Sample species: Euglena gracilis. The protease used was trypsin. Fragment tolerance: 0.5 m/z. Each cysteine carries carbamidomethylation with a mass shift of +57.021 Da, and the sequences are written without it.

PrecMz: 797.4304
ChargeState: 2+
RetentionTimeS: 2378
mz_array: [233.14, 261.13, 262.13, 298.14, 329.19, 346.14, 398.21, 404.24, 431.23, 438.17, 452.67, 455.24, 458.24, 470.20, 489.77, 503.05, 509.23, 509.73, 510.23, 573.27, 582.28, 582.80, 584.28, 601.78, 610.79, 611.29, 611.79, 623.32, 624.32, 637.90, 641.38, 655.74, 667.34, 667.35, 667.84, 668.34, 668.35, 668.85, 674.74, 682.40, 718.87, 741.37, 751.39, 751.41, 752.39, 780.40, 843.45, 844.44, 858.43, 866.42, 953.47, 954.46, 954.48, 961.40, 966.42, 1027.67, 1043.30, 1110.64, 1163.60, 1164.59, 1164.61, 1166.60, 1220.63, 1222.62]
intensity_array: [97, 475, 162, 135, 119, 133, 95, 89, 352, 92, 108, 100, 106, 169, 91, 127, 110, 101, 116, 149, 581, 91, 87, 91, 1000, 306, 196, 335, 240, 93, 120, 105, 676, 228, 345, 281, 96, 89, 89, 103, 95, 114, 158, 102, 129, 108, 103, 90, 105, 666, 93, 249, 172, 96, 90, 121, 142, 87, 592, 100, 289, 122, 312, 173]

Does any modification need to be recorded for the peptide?
No.

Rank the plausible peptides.
1. LFLGPLSDGAPEHLK, probability 99%

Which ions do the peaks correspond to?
{"y12++": 610.79, "y13++": 667.34, "y8": 866.42, "y11": 1163.60, "y11++": 582.28, "b2": 261.13, "b4": 431.23, "y5": 623.32, "y12": 1220.63, "y7": 751.39, "a3": 346.14, "b6": 641.38, "b5-H2O": 510.23, "y4-NH3": 509.23, "b8": 843.45, "y11 13C": 1164.59, "a2": 233.14, "y9": 953.47}

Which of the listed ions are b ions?
b2, b4, b6 and b8.